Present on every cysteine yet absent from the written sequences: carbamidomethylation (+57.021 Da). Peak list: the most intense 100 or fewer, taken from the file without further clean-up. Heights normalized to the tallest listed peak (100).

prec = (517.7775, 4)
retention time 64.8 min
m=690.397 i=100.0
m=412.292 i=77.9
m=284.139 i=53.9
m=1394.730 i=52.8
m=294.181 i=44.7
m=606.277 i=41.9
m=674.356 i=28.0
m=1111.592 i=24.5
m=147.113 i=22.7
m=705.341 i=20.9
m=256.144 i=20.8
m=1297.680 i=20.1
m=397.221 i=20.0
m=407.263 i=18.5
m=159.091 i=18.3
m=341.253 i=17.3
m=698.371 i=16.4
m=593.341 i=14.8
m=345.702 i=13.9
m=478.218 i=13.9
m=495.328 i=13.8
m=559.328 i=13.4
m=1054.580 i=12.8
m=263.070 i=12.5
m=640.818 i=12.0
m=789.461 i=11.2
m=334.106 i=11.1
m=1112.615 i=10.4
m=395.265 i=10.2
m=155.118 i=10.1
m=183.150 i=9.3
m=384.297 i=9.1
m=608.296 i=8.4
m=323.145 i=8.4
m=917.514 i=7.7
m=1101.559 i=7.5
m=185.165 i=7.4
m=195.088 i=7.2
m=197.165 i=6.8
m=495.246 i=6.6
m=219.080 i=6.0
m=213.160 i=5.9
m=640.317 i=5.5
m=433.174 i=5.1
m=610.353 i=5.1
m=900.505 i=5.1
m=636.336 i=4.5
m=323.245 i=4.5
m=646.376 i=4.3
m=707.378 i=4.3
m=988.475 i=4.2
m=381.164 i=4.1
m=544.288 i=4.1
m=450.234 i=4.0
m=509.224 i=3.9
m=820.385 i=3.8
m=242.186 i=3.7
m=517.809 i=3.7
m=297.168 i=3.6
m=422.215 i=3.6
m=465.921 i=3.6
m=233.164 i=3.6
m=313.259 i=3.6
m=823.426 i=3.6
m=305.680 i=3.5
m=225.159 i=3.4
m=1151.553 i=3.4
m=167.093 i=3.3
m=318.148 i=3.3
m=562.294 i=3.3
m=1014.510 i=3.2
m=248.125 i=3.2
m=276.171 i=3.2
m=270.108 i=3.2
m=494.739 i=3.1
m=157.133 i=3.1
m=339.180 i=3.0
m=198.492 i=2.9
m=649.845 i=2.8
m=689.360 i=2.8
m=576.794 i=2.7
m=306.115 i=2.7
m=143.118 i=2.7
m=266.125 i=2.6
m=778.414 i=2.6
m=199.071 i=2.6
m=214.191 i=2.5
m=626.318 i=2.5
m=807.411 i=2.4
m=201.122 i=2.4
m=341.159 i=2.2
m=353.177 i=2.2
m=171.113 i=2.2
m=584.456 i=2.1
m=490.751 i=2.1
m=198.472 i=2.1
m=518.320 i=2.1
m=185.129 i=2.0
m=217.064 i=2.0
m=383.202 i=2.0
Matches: {"KIVAM[+15.9949]DPWGHQVPWIFK": "99%"}
Molecular formula: C100H146N24O22S | Theoretical neutral mass: 2067.0764 Da | Error: +2.2 ppm | Intensity explained: 82% | Bonds covered: 15 of 16 | Protein: GTP cyclohydrolase II (SMACR_07018, A0A8S8ZCW7) | Taxon: Sordaria macrospora | Observed mass: 2067.081 Da | Residues whose order the peaks leave open: K1-I2
Annotation: 143.118 -> internal VA-CO, 147.113 -> y1+, 159.091 -> immonium W, 167.093 -> internal GH-CO, 171.113 -> internal VA, 185.165 -> internal IV-CO, 195.088 -> internal GH, 213.160 -> internal IV, 214.191 -> a2+, 219.080 -> internal AM[+15.9949], 225.159 -> b2-NH3+, 242.186 -> b2+, 256.144 -> internal PW-CO, 263.070 -> internal M[+15.9949]D, 266.125 -> internal HQ, 276.171 -> y2-H2O+, 284.139 -> internal PW, 294.181 -> y2+, 313.259 -> a3+, 318.148 -> internal VAM[+15.9949], 323.145 -> internal GHQ, 323.245 -> b3-H2O+, 334.106 -> internal AM[+15.9949]D, 341.159 -> internal PWG, 341.253 -> b3+, 345.702 -> y5++, 381.164 -> internal WGH, 384.297 -> a4+, 395.265 -> b4-NH3+, 397.221 -> internal PWI, 407.263 -> y3+, 412.292 -> b4+, 422.215 -> internal GHQV, 433.174 -> internal VAM[+15.9949]D, 478.218 -> internal PWGH, 495.328 -> b5-CH4SO+, 509.224 -> internal WGHQ, 544.288 -> internal PWIF, 559.328 -> b5+, 593.341 -> y4+, 606.277 -> internal PWGHQ, 610.353 -> b6-CH4SO+, 640.317 -> b11++, 674.356 -> b6+, 689.360 -> y11-NH3++, 690.397 -> y5+, 705.341 -> internal PWGHQV, 789.461 -> y6+, 820.385 -> y13-NH3++, 900.505 -> y7-NH3+, 917.514 -> y7+, 1014.510 -> b9+, 1054.580 -> y8+, 1111.592 -> y9+, 1151.553 -> b10+, 1297.680 -> y10+, 1394.730 -> y11+

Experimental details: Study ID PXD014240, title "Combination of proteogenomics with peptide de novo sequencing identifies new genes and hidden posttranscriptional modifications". The sample was prepared from Sordaria macrospora. Sample details: strain: R19027 (wild type); genotype: wild type; genome: PRJNA391581; material: mycelium; time: 7 days; medium: BMM liquid medium; method: trypsin digestion, pH 8. Protease used: trypsin.